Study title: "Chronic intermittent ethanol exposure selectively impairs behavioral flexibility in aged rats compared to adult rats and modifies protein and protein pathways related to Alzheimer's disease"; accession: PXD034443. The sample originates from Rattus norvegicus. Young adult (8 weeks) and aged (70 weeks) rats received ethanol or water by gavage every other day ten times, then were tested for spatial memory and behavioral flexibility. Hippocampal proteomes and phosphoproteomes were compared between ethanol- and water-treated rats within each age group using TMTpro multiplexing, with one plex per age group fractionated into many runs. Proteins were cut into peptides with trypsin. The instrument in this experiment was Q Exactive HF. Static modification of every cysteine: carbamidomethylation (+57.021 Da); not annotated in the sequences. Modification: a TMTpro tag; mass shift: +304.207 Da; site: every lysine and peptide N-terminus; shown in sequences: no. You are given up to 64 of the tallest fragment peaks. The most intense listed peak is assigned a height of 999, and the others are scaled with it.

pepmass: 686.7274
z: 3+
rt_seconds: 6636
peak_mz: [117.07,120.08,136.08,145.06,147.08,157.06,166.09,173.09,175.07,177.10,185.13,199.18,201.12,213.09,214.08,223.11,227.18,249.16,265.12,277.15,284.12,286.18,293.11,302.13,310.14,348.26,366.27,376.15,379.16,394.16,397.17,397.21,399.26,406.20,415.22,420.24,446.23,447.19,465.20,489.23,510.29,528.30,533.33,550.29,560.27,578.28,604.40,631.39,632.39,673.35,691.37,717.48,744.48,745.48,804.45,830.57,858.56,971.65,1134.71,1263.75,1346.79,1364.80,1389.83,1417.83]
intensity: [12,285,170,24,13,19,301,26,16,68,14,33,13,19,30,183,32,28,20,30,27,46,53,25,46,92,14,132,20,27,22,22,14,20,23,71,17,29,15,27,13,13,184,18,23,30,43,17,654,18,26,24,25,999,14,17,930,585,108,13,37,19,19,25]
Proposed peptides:
#1 DLVILLYETALLSSGF - 99%
Calculated monoisotopic mass: 2057.1621 Da
Matched intensity: 91%
Bonds covered: 13 of 15
Specificity: one end was not made by the enzyme
Order not shown by the fragments: A10-L12
Assignments: 117.07 internal-SG-CO, 120.08 imm(F), 136.08 imm(Y), 145.06 internal-SG, 147.08 internal-SS-CO, 157.06 internal-SS-H2O, 166.09 y1, 173.09 internal-TA, 175.07 internal-SS, 185.13 internal-AL, 199.18 internal-IL-CO, 201.12 internal-LS, 223.11 y2, 227.18 internal-IL, 249.16 internal-LY-CO, 265.12 internal-YE-CO, 277.15 internal-LY, 284.12 internal-ETA-H2O, 286.18 internal-TAL, 293.11 internal-YE, 302.13 internal-ETA, 310.14 y3, 376.15 internal-YET-H2O, 379.16 y4-H2O, 394.16 internal-YET, 397.17 y4, 399.26 internal-TALL, 406.20 internal-LYE, 415.22 internal-ETAL, 420.24 b1, 465.20 internal-YETA, 533.33 b2, 604.40 a3, 632.39 b3, 717.48 a4, 745.48 b4, 830.57 a5, 858.56 b5, 971.65 b6, 1134.71 b7, 1263.75 b8, 1346.79 b9-H2O, 1364.80 b9, 1417.83 b10-H2O